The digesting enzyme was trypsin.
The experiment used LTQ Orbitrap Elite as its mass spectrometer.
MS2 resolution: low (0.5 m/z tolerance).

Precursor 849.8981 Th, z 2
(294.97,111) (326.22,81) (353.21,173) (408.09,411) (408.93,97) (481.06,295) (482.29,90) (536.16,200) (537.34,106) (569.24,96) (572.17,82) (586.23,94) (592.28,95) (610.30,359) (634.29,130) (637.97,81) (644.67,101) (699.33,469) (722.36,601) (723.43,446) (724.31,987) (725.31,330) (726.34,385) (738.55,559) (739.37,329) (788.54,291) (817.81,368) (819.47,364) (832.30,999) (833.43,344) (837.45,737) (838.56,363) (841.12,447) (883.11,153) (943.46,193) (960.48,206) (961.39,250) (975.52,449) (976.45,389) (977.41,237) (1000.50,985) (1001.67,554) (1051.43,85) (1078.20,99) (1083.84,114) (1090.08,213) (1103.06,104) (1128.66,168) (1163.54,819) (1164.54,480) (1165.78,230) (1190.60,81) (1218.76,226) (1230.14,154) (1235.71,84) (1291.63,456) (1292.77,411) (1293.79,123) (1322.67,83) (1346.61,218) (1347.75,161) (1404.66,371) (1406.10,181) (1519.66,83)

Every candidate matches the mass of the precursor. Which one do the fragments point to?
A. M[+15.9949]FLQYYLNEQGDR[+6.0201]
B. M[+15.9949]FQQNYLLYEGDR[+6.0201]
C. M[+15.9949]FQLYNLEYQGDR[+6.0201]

A fits best. Matched fragment ions of the b and y series: 16 for A, 5 for B and 11 for C.

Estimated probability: 99%
Labelled peaks: 353.21 y3, 610.30 y5, 724.31 y6, 837.45 y7, 1000.50 y8, 1163.54 y9, 1291.63 y10, 1404.66 y11, 294.97 b2, 408.09 b3, 536.16 b4, 699.33 b5, 975.52 b7, 1346.61 b10, 592.28 y5-18, 1190.60 a9, 841.12 precursor-18^2+, 408.93 b3 iso1, 725.31 y6 iso1, 838.56 y7 iso1, 1001.67 y8 iso1, 1164.54 y9 iso1, 1292.77 y10 iso1, 1347.75 b10 iso1